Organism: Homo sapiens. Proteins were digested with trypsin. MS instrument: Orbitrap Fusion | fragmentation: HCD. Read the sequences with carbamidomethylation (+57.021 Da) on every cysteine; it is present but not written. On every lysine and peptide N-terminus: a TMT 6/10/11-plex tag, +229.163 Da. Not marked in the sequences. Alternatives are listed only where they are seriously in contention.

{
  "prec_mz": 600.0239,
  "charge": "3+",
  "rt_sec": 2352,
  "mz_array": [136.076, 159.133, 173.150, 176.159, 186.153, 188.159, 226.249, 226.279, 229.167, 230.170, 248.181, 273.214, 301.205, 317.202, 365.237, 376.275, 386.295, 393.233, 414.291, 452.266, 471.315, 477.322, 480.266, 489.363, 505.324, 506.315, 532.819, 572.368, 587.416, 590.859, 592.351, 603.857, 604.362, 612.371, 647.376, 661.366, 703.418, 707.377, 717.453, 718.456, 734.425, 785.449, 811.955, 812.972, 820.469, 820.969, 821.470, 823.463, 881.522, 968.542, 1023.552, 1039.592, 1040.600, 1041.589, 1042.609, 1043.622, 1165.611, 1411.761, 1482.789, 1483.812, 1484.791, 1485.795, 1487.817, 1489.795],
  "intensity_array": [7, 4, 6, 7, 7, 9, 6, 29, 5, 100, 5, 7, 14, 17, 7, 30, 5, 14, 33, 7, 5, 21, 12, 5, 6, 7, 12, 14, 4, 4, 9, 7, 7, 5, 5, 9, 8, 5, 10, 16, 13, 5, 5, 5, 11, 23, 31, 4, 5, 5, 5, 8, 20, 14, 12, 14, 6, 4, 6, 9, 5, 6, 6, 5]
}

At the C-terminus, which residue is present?
K, that is, lysine.

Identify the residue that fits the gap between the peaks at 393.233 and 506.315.
The residue mass of leucine or isoleucine (L/I) is 113.084, which matches the gap of 113.082.

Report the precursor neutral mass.
Multiplying (m/z − 1.00728) by 3 gives a neutral mass of 1797.050 Da.

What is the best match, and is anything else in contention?
YLLDKDDTK
Confidence: high
Close rivals: none close

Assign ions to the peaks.
y1 376.275, y2 477.322, y3 592.351, y4 707.377, y5^2 532.819, y8^2 703.418, b1 393.233, b2 506.315, b4 734.425, b6^2 603.857, b7^2 661.366, a1 365.237, Imm-Y 136.076, tag ion 230.170, b6^2 M+1 604.362

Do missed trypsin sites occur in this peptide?
It contains 1, located after K5.